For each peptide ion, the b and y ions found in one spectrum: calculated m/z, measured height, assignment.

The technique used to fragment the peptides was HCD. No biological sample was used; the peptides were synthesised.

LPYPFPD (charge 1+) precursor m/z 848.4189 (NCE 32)
m/z = 211.144 rel = 17 annotation = b2
m/z = 231.098 rel = 100 annotation = y2
m/z = 374.207 rel = 10 annotation = b3
m/z = 378.166 rel = 11 annotation = y3
m/z = 471.260 rel = 9 annotation = b4
m/z = 475.219 rel = 19 annotation = y4
m/z = 618.329 rel = 7 annotation = b5
m/z = 638.282 rel = 8 annotation = y5
m/z = 735.335 rel = 3 annotation = y6

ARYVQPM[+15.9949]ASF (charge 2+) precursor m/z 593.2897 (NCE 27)
m/z = 166.086 rel = 30 annotation = y1
m/z = 228.146 rel = 2 annotation = b2
m/z = 253.118 rel = 21 annotation = y2
m/z = 309.672 rel = 5 annotation = b5 2+
m/z = 324.155 rel = 3 annotation = y3
m/z = 358.198 rel = 16 annotation = b6 2+
m/z = 391.209 rel = 2 annotation = b3
m/z = 431.716 rel = 24 annotation = b7 2+
m/z = 467.234 rel = 17 annotation = b8 2+
m/z = 471.191 rel = 2 annotation = y4
m/z = 490.277 rel = 12 annotation = b4
m/z = 510.750 rel = 12 annotation = b9 2+
m/z = 568.244 rel = 35 annotation = y5
m/z = 618.336 rel = 100 annotation = b5
m/z = 696.302 rel = 2 annotation = y6
m/z = 862.424 rel = 19 annotation = b7
m/z = 933.461 rel = 21 annotation = b8
m/z = 1020.493 rel = 7 annotation = b9

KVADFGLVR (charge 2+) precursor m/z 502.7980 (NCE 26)
m/z = 175.119 rel = 5 annotation = y1
m/z = 228.171 rel = 9 annotation = b2
m/z = 299.208 rel = 2 annotation = b3
m/z = 414.235 rel = 10 annotation = b4
m/z = 444.293 rel = 7 annotation = y4
m/z = 561.303 rel = 2 annotation = b5
m/z = 591.361 rel = 27 annotation = y5
m/z = 706.388 rel = 14 annotation = y6
m/z = 731.409 rel = 2 annotation = b7
m/z = 777.425 rel = 100 annotation = y7
m/z = 830.477 rel = 3 annotation = b8
m/z = 876.494 rel = 54 annotation = y8

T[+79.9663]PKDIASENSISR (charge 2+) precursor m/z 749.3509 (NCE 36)
m/z = 175.119 rel = 6 annotation = y1
m/z = 262.151 rel = 3 annotation = y2
m/z = 375.235 rel = 2 annotation = y3
m/z = 462.267 rel = 3 annotation = y4
m/z = 576.310 rel = 10 annotation = y5
m/z = 610.318 rel = 6 annotation = y11 2+
m/z = 658.844 rel = 13 annotation = y12 2+
m/z = 705.353 rel = 5 annotation = y6
m/z = 792.385 rel = 24 annotation = y7
m/z = 863.422 rel = 48 annotation = y8
m/z = 976.506 rel = 41 annotation = y9
m/z = 1091.533 rel = 100 annotation = y10
m/z = 1219.628 rel = 11 annotation = y11
m/z = 1316.680 rel = 6 annotation = y12

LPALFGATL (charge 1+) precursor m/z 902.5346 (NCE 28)
m/z = 211.144 rel = 13 annotation = b2
m/z = 233.150 rel = 10 annotation = y2
m/z = 282.181 rel = 100 annotation = b3
m/z = 304.187 rel = 2 annotation = y3
m/z = 395.265 rel = 60 annotation = b4
m/z = 508.277 rel = 31 annotation = y5
m/z = 542.334 rel = 64 annotation = b5
m/z = 599.355 rel = 32 annotation = b6
m/z = 621.361 rel = 18 annotation = y6
m/z = 670.392 rel = 80 annotation = b7
m/z = 692.398 rel = 3 annotation = y7
m/z = 771.440 rel = 42 annotation = b8
m/z = 789.451 rel = 33 annotation = y8